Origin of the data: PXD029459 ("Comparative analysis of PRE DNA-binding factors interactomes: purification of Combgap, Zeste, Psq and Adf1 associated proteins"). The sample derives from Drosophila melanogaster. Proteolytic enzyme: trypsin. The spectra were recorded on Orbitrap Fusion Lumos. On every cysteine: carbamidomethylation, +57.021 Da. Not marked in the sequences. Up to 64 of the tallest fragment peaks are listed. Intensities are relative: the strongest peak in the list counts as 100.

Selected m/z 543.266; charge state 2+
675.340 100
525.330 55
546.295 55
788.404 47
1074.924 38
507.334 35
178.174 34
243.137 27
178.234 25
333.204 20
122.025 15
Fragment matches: 546.295: y4, 675.340: y5, 788.404: y6
Rank 1: (-17.03)-QWLEEIER [0.90]
Modifications: cyclisation to pyroglutamate on the N-terminus | Elemental formula: C49H72N12O16 | Calculated mass: 1084.5189 Da | Intensity explained: 45% | Bond coverage: 3 of 7 | From protein: FI01544p (Rab1, O18332) | Position in protein: 104-111 | Neutral mass: 1084.517 Da | Residues whose order the peaks leave open: Q1-W2, E5-R8